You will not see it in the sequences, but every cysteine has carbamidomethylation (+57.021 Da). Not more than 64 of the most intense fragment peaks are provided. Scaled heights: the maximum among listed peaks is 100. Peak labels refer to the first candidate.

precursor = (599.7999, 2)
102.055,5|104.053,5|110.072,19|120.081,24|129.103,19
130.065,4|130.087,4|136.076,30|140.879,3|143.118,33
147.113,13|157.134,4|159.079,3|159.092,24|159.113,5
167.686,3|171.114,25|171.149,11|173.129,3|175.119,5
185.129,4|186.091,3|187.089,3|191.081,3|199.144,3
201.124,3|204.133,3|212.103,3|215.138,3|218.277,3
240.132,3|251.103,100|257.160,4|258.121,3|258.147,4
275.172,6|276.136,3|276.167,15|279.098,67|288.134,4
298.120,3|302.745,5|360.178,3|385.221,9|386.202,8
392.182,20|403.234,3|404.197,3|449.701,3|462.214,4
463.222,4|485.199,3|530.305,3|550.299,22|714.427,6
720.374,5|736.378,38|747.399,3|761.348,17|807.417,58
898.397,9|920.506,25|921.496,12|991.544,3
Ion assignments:
| m/z | ion |
|---|---|
| 251.103 | a2 |
| 279.098 | b2 |
| 807.417 | y6 |
| 736.378 | y5 |
| 136.076 | immonium Y |
| 920.506 | y7 |
| 159.092 | immonium W |
| 120.081 | immonium F |
| 550.299 | y4 |
| 392.182 | b3 |
| 129.103 | y1-18 |
| 147.113 | y1 |
| 385.221 | y3-18 |
| 386.202 | y3-17 |
| 275.172 | y2 |
| 130.087 | y1-17 |
| 463.222 | b4 |
| 258.147 | y2-17 |
| 185.129 | internal LA |
| 257.160 | y2-18 |
| 462.214 | internal WFQ |
| 157.134 | internal LA-28 |
| 276.136 | internal FQ |
| 360.178 | y5-17^2+ |
| 403.234 | y3 |
Ranking:
* N(+0.98)YLAWFQQK: 99%
Chemical formula: C58H79N13O15 | Calculated monoisotopic mass: 1197.5819 Da | Precursor error: +2.8 ppm | Matched intensity: 67% | Neutral mass: 1197.585 Da | Order not shown by the fragments: N1-Y2

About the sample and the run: Sample source (organism): Homo sapiens. Fragmentation | HCD.